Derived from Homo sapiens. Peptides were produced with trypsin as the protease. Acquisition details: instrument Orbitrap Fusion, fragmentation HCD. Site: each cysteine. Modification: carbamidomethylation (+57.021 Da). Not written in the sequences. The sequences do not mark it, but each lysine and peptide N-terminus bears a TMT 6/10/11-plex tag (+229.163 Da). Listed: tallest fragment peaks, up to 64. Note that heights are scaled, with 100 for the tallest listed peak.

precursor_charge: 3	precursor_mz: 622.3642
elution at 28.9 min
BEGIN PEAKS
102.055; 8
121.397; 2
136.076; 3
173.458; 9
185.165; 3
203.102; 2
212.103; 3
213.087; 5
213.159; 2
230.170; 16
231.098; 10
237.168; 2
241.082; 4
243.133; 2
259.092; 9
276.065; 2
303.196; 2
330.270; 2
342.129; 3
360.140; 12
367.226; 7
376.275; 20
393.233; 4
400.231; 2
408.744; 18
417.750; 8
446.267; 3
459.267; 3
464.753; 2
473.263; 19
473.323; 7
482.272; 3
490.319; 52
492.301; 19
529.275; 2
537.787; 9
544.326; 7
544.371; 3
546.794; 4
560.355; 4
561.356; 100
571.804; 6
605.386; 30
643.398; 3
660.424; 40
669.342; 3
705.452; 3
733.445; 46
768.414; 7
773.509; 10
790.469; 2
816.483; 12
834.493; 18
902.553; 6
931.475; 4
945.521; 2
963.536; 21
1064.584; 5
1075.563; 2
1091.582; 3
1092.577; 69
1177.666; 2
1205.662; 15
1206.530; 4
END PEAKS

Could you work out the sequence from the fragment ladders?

A precursor at m/z 622.3642 with charge 3+ means a neutral mass of 1864.071 Da.

The y series is read from the C-terminus and starts from water plus a proton (19.018):
y1 376.275: +357.257 = K(+229.16)
y2 490.319: +114.044 = N
y3 561.356: +71.037 = A
y4 660.424: +99.068 = V
y5 773.509: +113.085 = L/I
y6 902.553: +129.044 = E
Remaining mass between the last y ion and MH+: 962.53 = a gap, not read here

From a start of one proton (1.007), the b ions read from the N-terminal end:
b1 393.233: +392.226 = Y with the terminal +229.16
b2 492.301: +99.068 = V
b3 605.386: +113.085 = L/I
b4 733.445: +128.059 = Q
b5 834.493: +101.048 = T
b6 963.536: +129.043 = E
b7 1092.577: +129.041 = E
b8 1205.662: +113.085 = L/I

Peptide matched to the spectrum: YVLQTEELVANK, computed mass 1864.071 Da. The masses do not tell L from I, so that choice is not read from the ladders.

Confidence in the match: very high, 99%
Fragment assignments: 376.275 (y1), 490.319 (y2), 561.356 (y3), 660.424 (y4), 773.509 (y5), 902.553 (y6), 393.233 (b1), 492.301 (b2), 605.386 (b3), 733.445 (b4), 834.493 (b5), 963.536 (b6), 1092.577 (b7), 1205.662 (b8), 544.326 (y3-NH3), 643.398 (y4-NH3), 816.483 (b5-H2O), 945.521 (b6-H2O), 705.452 (a4), 1064.584 (a7), 1177.666 (a8), 185.165 (int VL-CO), 203.102 (int TE-CO), 213.087 (int TE-H2O), 213.159 (int VL), 231.098 (int TE), 241.082 (int EE-H2O), 243.133 (int EL), 259.092 (int EE), 342.129 (int TEE-H2O), 360.140 (int TEE), 102.055 (imm. E), 136.076 (imm. Y), 230.170 (cleaved tag)